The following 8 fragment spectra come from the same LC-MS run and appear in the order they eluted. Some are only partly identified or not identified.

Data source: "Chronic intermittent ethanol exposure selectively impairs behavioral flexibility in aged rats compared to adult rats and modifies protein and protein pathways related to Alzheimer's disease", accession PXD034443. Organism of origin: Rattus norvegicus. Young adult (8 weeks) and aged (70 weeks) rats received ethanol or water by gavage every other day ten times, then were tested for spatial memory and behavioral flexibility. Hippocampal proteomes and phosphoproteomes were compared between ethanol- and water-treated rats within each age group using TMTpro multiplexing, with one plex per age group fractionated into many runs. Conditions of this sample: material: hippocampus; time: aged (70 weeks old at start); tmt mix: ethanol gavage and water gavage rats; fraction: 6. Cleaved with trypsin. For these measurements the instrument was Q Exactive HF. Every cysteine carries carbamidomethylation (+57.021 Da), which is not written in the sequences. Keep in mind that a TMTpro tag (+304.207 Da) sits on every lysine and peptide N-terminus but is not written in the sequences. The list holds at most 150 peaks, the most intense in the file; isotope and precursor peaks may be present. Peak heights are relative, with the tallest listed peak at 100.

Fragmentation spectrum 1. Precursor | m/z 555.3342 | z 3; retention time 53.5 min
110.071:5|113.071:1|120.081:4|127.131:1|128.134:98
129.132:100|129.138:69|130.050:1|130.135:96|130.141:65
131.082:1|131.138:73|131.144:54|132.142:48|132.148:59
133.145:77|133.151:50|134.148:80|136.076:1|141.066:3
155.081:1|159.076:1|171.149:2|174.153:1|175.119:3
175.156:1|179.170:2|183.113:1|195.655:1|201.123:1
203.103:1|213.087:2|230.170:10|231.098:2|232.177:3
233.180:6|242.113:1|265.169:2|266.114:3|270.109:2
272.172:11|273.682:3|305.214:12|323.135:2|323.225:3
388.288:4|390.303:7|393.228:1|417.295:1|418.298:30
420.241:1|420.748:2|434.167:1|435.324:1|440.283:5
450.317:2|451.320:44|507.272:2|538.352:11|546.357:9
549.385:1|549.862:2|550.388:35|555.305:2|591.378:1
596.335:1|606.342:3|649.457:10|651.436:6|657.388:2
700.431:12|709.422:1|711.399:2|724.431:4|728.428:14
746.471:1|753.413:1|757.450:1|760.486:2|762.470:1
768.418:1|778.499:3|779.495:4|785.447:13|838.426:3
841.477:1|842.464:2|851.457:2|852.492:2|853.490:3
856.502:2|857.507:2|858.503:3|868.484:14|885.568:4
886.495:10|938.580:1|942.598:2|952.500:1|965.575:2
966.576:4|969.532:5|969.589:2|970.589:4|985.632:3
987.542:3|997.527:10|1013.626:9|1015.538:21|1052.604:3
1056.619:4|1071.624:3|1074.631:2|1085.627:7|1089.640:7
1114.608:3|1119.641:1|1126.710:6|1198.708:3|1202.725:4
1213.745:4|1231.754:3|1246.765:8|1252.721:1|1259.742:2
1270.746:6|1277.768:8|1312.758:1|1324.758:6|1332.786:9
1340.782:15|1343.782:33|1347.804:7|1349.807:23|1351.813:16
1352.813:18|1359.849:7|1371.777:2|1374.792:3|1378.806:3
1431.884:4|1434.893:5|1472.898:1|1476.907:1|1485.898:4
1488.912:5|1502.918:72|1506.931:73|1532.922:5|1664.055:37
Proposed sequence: IQE[-18.0106]AGTEVVK
Match confidence: highly likely, 90%
Chemical formula: C62[13C]14H128N14[15N]4O22
Theoretical neutral mass: 1662.9802 Da
Marked peaks: 127.131 [reporter], 128.134 [reporter], 129.132 [reporter], 129.138 [reporter], 130.135 [reporter], 130.141 [reporter], 131.138 [reporter], 131.144 [reporter], 132.142 [reporter], 132.148 [reporter], 133.145 [reporter], 133.151 [reporter], 134.148 [reporter], 305.214 [intact tag], 390.303 [a1], 418.298 [b1], 451.320 [y1], 546.357 [b2], 550.388 [y2], 649.457 [y3], 657.388 [b3], 700.431 [a4], 711.399 [b4-NH3], 728.428 [b4], 757.450 [a5], 760.486 [y4-H2O], 768.418 [b5-NH3], 778.499 [y4], 785.447 [b5], 858.503 [a6], 868.484 [b6-H2O], 886.495 [b6], 987.542 [a7], 997.527 [b7-H2O], 1015.538 [b7], 1114.608 [b8]

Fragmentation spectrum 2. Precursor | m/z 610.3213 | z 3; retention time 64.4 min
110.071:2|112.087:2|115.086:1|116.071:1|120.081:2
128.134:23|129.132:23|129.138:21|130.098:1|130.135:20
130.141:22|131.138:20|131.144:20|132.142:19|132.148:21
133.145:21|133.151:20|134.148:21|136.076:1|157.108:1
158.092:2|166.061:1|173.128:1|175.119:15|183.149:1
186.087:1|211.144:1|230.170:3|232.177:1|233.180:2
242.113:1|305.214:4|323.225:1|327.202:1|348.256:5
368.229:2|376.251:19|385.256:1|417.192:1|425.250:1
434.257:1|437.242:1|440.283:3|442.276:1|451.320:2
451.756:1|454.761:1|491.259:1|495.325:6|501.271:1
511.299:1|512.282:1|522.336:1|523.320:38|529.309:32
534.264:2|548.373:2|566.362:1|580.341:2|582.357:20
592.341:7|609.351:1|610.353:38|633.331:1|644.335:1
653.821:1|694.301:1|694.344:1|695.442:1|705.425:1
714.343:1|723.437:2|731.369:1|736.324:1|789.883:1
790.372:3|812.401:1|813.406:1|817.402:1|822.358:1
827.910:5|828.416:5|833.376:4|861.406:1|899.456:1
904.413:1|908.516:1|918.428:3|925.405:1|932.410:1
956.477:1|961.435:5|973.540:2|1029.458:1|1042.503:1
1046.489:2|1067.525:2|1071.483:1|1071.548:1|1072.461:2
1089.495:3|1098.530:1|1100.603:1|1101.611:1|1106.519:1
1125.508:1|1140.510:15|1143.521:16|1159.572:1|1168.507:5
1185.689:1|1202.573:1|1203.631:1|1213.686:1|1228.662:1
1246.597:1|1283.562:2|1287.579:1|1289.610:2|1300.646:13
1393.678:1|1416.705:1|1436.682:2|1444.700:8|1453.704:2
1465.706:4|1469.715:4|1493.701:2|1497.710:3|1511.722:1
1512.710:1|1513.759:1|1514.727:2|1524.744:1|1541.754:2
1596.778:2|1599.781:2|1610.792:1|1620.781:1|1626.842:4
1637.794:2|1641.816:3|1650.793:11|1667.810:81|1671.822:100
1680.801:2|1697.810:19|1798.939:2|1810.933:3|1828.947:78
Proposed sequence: AFSIQGAPSDSGPLR, carrying a sodium ion in place of a proton (+21.982 Da) at an undetermined site
Match confidence: highly likely, 90%
Marked peaks: 112.087 [immonium R-NH3], 120.081 [immonium F], 128.134 [reporter], 129.132 [reporter], 129.138 [reporter], 130.135 [reporter], 130.141 [reporter], 131.138 [reporter], 131.144 [reporter], 132.142 [reporter], 132.148 [reporter], 133.145 [reporter], 133.151 [reporter], 134.148 [reporter], 157.108 [y1-H2O], 158.092 [y1-NH3], 175.119 [y1], 242.113 [int. SGP], 305.214 [intact tag], 348.256 [a1], 368.229 [y3-NH3], 376.251 [b1], 385.256 [y3], 417.192 [y8-NH3²⁺], 425.250 [y4-NH3], 442.276 [y4], 495.325 [a2], 511.299 [y5-H2O], 512.282 [y5-NH3], 523.320 [b2], 529.309 [y5], 582.357 [a3], 592.341 [b3-H2O], 653.821 [y13²⁺], 695.442 [a4], 705.425 [b4-H2O], 723.437 [b4], 736.324 [y7-NH3], 833.376 [y8-NH3], 904.413 [y9-NH3], 908.516 [b6], 961.435 [y10-NH3], 1089.495 [y11-NH3], 1106.519 [y11], 1202.573 [y12-NH3], 1289.610 [y13-NH3], 1300.646 [b10], 1416.705 [a12], 1436.682 [y14-NH3], 1444.700 [b12], 1453.704 [y14], 1513.759 [a13], 1541.754 [b13], 1828.947 [p]

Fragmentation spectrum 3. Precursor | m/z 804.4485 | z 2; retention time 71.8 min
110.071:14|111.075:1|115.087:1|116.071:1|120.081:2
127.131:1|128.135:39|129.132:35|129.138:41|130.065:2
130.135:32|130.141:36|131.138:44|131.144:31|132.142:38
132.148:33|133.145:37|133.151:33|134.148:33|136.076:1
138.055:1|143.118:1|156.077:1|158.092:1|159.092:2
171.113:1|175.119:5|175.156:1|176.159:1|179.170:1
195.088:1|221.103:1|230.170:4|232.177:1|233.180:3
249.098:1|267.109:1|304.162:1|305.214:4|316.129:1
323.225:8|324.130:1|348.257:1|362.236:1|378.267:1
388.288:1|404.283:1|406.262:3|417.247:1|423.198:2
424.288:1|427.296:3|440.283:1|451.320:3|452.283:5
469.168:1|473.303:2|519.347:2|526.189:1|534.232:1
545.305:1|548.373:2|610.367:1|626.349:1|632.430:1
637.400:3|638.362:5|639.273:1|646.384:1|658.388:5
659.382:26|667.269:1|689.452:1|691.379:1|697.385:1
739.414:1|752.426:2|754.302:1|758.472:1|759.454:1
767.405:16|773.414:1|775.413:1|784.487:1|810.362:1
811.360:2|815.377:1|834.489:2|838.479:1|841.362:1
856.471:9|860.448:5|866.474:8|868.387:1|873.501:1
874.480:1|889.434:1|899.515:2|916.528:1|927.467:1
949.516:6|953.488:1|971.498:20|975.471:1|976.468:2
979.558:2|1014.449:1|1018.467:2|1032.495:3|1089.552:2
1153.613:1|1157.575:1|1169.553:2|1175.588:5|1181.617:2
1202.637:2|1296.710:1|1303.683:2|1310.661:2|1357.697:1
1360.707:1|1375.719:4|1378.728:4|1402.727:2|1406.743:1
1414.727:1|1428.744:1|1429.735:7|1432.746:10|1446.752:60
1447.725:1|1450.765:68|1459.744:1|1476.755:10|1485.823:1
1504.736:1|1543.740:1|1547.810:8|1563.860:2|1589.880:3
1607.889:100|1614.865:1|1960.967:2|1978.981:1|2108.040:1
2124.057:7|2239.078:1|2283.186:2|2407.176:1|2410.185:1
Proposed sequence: TILSDDWK and a sodium ion in place of a proton (+21.982 Da), position not fixed by the fragments
Match confidence: about even, 40%
Not ruled out: another sequence or form [about even, 60%]
Marked peaks: 127.131 [reporter], 128.135 [reporter], 129.132 [reporter], 129.138 [reporter], 130.135 [reporter], 130.141 [reporter], 131.138 [reporter], 131.144 [reporter], 132.142 [reporter], 132.148 [reporter], 133.145 [reporter], 133.151 [reporter], 134.148 [reporter], 159.092 [immonium W], 305.214 [intact tag], 378.267 [a1], 406.262 [b1], 451.320 [y1], 519.347 [b2], 632.430 [b3], 637.400 [y2], 752.426 [y3], 856.471 [b5], 889.434 [y4], 953.488 [b6-H2O], 971.498 [b6], 976.468 [y5], 1089.552 [y6], 1157.575 [b7], 1202.637 [y7], 1607.889 [p]

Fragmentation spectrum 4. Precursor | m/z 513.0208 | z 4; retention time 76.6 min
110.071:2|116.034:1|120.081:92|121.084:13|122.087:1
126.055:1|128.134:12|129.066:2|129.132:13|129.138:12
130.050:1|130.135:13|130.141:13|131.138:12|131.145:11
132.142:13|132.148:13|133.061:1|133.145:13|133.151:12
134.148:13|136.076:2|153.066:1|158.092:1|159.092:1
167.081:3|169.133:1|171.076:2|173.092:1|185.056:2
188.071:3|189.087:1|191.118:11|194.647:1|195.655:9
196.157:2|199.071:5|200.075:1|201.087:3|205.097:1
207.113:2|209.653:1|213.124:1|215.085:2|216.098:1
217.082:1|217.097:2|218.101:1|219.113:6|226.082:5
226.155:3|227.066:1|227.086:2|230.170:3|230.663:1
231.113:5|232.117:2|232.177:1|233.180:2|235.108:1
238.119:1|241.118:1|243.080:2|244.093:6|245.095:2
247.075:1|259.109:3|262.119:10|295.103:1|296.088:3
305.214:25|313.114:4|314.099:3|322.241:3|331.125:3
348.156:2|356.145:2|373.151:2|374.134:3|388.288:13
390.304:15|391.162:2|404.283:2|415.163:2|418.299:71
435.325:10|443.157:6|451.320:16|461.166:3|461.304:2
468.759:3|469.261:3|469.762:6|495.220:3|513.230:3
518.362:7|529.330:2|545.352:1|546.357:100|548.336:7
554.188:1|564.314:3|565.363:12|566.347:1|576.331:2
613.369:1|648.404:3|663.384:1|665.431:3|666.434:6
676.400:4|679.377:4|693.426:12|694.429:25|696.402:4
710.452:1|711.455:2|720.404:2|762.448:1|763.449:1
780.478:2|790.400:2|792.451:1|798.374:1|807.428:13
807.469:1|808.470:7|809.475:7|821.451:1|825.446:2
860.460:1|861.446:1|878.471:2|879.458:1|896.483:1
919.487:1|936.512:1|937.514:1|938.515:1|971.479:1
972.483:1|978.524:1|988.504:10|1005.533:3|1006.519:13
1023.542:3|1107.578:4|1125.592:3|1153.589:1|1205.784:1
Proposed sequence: no confident match

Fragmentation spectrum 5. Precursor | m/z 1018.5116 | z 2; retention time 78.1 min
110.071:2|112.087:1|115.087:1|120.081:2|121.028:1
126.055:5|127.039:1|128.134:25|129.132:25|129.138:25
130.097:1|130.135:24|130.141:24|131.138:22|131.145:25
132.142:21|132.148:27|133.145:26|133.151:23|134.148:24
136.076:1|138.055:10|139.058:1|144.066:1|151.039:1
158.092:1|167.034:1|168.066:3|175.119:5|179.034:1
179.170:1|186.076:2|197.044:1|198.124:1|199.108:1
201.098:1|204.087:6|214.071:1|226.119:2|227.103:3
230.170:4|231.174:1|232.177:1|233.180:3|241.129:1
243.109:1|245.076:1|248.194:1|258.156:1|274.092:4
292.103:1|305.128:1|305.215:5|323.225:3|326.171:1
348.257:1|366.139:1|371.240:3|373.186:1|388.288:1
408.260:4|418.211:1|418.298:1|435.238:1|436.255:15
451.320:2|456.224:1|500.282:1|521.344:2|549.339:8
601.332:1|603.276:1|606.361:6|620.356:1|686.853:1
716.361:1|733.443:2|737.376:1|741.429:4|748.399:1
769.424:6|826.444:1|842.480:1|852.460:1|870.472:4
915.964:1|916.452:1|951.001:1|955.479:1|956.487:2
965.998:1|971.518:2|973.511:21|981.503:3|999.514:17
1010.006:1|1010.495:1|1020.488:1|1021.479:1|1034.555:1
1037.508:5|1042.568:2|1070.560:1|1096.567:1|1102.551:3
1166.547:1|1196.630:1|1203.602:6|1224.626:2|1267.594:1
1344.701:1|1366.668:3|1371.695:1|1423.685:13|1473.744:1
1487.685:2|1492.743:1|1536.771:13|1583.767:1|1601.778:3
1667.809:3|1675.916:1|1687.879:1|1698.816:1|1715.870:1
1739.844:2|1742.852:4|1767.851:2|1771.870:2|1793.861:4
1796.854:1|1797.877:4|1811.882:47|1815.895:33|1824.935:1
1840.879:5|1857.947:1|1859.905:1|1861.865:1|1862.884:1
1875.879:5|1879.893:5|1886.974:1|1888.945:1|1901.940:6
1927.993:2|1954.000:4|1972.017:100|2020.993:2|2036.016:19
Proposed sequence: MLGYTEPQFTELM[+15.9949]R
Match confidence: almost certain, 99%
Chemical formula: C84[13C]7H143N19[15N]2O27S2
Theoretical neutral mass: 2035.0079 Da
Marked peaks: 112.087 [immonium R-NH3], 120.081 [immonium F], 128.134 [reporter], 129.132 [reporter], 129.138 [reporter], 130.135 [reporter], 130.141 [reporter], 131.138 [reporter], 131.145 [reporter], 132.142 [reporter], 132.148 [reporter], 133.145 [reporter], 133.151 [reporter], 134.148 [reporter], 136.076 [immonium Y], 158.092 [y1-NH3], 175.119 [y1], 258.156 [y2-CH4SO], 305.128 [y2-NH3], 305.215 [intact tag], 371.240 [y3-CH4SO], 408.260 [a1], 418.211 [y3-NH3], 435.238 [y3], 436.255 [b1], 500.282 [y4-CH4SO], 521.344 [a2], 549.339 [b2], 601.332 [y5-CH4SO], 606.361 [b3], 741.429 [a4], 748.399 [y6-CH4SO], 769.424 [b4], 842.480 [a5], 852.460 [b5-H2O], 870.472 [b5], 971.518 [a6], 973.511 [y8-CH4SO], 981.503 [b6-H2O], 999.514 [b6], 1010.006 [p-NH3²⁺], 1020.488 [y8-NH3], 1037.508 [y8], 1096.567 [b7], 1102.551 [y9-CH4SO], 1166.547 [y9], 1196.630 [a8], 1203.602 [y10-CH4SO], 1224.626 [b8], 1267.594 [y10], 1366.668 [y11-CH4SO], 1371.695 [b9], 1423.685 [y12-CH4SO], 1487.685 [y12], 1536.771 [y13-CH4SO], 1583.767 [b11-H2O], 1601.778 [b11], 2036.016 [p]

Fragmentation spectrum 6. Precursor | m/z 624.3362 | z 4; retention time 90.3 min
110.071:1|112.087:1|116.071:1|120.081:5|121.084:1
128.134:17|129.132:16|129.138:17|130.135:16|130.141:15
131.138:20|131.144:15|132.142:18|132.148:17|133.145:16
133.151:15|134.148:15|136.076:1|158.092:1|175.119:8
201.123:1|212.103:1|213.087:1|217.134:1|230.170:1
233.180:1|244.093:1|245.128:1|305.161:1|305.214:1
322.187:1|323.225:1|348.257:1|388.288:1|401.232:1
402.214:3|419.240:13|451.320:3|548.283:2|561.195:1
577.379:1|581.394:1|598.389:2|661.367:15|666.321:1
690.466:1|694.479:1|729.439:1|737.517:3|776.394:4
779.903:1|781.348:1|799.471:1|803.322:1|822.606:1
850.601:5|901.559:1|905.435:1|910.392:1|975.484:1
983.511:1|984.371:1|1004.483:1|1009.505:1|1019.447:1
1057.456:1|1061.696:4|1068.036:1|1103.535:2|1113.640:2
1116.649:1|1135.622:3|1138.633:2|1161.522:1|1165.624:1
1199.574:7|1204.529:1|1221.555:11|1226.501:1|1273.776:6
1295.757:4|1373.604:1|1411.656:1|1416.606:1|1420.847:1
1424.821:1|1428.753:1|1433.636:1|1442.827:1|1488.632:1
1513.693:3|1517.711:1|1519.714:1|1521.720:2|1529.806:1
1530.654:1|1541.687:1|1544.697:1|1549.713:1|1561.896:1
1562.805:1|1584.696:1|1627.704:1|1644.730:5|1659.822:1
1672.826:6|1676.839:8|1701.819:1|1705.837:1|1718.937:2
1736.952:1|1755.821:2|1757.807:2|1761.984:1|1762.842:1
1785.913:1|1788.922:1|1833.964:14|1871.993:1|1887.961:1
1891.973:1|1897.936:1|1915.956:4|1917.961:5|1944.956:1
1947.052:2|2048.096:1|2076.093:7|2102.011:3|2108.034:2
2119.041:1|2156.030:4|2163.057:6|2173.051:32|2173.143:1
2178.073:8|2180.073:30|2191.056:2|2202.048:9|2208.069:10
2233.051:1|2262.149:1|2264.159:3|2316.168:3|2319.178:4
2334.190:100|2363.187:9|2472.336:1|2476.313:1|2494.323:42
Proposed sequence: KIPNPDFFEDLEPFR + a sodium ion in place of a proton (+21.982 Da) (site open)
Match confidence: highly likely, 90%
Protein: Calnexin (Canx, P35565)
Protein positions: 402-416
Protein's organism: Rattus norvegicus
Marked peaks: 112.087 [immonium R-NH3], 120.081 [immonium F], 121.084 [immonium F isotope], 128.134 [reporter], 129.132 [reporter], 129.138 [reporter], 130.135 [reporter], 130.141 [reporter], 131.138 [reporter], 131.144 [reporter], 132.142 [reporter], 132.148 [reporter], 133.145 [reporter], 133.151 [reporter], 134.148 [reporter], 158.092 [y1-NH3], 175.119 [y1], 305.161 [y2-NH3], 305.214 [intact tag], 322.187 [y2], 401.232 [y3-H2O], 402.214 [y3-NH3], 419.240 [y3], 548.283 [y4], 561.195 [int. D[+21.9819]FFE], 661.367 [y5], 737.517 [b1], 776.394 [y6], 822.606 [a2], 850.601 [b2], 905.435 [y7], 1061.696 [b4], 1199.574 [y9], 1295.757 [b6], 1416.606 [y11-NH3], 1424.821 [b7-H2O], 1433.636 [y11], 1442.827 [b7], 1530.654 [y12-NH3], 1627.704 [y13-NH3], 1644.730 [y13], 1718.937 [b9], 1757.807 [y14], 1833.964 [b10], 1947.052 [b11], 2048.096 [a12], 2076.093 [b12], 2173.143 [b13], 2494.323 [p]

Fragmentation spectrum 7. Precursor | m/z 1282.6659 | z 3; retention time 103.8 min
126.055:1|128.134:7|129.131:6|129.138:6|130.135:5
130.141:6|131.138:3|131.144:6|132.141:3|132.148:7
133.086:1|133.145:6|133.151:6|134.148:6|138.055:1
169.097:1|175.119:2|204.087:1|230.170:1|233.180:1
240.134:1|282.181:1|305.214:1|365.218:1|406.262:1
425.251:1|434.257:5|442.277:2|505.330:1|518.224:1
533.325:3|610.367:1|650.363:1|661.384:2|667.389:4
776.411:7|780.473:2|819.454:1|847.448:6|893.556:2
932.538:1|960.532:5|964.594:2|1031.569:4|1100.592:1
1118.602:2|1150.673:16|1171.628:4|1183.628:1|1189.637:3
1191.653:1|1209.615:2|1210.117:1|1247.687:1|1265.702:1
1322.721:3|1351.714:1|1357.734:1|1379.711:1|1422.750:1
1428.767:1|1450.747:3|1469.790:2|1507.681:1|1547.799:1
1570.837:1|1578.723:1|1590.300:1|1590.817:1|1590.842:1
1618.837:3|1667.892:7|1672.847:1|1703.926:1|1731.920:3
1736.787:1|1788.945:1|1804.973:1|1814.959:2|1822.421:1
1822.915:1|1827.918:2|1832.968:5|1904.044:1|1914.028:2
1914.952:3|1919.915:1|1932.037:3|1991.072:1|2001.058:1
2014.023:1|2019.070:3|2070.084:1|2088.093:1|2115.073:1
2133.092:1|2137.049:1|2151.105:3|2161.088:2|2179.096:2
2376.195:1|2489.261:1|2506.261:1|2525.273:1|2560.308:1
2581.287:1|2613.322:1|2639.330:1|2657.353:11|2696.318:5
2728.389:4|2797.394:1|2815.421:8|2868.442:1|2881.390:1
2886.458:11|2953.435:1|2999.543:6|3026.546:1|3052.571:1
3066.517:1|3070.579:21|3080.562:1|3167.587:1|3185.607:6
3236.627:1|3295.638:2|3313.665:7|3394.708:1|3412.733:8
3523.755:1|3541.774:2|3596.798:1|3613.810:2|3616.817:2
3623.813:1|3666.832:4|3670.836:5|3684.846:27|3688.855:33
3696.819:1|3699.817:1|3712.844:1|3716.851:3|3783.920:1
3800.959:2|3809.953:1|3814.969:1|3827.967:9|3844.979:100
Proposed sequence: no peptide assigned

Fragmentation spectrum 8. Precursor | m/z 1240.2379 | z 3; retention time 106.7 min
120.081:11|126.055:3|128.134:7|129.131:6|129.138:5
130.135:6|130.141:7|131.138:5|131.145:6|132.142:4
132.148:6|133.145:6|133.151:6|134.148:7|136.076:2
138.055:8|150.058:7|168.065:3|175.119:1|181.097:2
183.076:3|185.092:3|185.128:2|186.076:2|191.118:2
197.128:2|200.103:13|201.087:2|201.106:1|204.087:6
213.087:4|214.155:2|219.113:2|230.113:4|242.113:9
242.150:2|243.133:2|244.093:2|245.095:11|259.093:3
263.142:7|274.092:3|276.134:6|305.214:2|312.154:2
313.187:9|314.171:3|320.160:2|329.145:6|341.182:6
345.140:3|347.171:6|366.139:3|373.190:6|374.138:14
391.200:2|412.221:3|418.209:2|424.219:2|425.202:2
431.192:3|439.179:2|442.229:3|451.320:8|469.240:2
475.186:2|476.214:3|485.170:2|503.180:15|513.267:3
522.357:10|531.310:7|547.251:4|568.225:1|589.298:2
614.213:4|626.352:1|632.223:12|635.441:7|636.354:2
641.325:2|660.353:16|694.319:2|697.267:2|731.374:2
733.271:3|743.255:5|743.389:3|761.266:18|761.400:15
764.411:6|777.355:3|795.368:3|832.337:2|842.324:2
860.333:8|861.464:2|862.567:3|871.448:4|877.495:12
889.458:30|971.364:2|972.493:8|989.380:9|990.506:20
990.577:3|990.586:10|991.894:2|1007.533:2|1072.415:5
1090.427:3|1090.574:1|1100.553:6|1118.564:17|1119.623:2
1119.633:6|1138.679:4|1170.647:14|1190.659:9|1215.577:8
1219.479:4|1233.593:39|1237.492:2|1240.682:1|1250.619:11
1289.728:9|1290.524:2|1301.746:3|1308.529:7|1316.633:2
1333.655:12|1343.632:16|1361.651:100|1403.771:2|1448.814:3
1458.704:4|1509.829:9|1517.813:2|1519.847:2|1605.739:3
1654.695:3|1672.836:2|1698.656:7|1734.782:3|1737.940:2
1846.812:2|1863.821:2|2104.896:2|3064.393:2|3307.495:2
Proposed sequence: PEETQTQDQPM[+15.9949]EEEEVETFAFQAEIAQLM
Match confidence: highly likely, 95%
Chemical formula: C153[13C]7H245N35[15N]2O60S2
Theoretical neutral mass: 3717.6874 Da
Protein: Heat shock protein HSP 90-alpha (Hsp90aa1, P82995)
Protein positions: 2-30
Protein's organism: Rattus norvegicus
Marked peaks: 120.081 [immonium F], 128.134 [reporter], 129.131 [reporter], 129.138 [reporter], 130.135 [reporter], 130.141 [reporter], 131.138 [reporter], 131.145 [reporter], 132.142 [reporter], 132.148 [reporter], 133.145 [reporter], 133.151 [reporter], 134.148 [reporter], 150.058 [y1], 183.076 [int. AE-H2O], 185.128 [int. IA], 191.118 [int. FA-CO], 200.103 [int. QA], 201.087 [int. AE], 201.106 [int. QA isotope], 214.155 [int. QL-CO], 219.113 [int. FA], 230.113 [int. TQ], 242.150 [int. QL], 243.133 [int. EI], 244.093 [int. QD], 245.095 [int. PM[+15.9949]], 259.093 [int. EE], 263.142 [y2], 276.134 [int. FQ], 305.214 [intact tag], 313.187 [int. IAQ], 314.171 [int. AEI], 320.160 [int. TFA], 329.145 [int. QAE], 345.140 [int. TQD], 347.171 [int. AFQ], 373.190 [y3-H2O], 374.138 [int. PM[+15.9949]E], 391.200 [y3], 418.209 [int. AFQA], 442.229 [int. QAEI], 476.214 [int. FQAE], 503.180 [int. PM[+15.9949]EE], 531.310 [b2], 632.223 [int. PM[+15.9949]EEE], 660.353 [b3], 743.389 [b4-H2O], 761.266 [int. PM[+15.9949]EEEE], 761.400 [b4], 861.464 [a5], 871.448 [b5-H2O], 889.458 [b5], 972.493 [b6-H2O], 990.506 [b6], 1090.574 [a7], 1100.553 [b7-H2O], 1118.564 [b7], 1215.577 [b8-H2O], 1233.593 [b8], 1250.619 [y11-H2O], 1333.655 [a9], 1343.632 [b9-H2O], 1361.651 [b9], 1458.704 [b10], 1605.739 [b11], 1734.782 [b12], 1846.812 [b13-NH3], 1863.821 [b13], 2104.896 [b15-NH3]